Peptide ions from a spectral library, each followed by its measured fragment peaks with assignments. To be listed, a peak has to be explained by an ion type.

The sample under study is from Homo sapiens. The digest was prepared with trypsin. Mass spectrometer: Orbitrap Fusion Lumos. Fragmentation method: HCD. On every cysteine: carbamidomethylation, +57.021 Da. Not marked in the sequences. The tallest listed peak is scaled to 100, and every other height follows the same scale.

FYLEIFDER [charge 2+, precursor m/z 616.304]
120.081 -- 43 imm F
136.076 -- 31 imm Y
175.119 -- 9 y1
215.139 -- 6 internal LE-28
243.134 -- 10 internal LE
283.144 -- 75 a2
304.161 -- 36 y2
311.139 -- 34 b2
419.188 -- 6 y3
424.222 -- 8 b3
553.265 -- 4 b4
566.257 -- 20 y4
679.340 -- 35 y5
790.373 -- 7 y6-18
808.383 -- 48 y6
921.467 -- 100 y7
1084.529 -- 11 y8
Conf.: 99%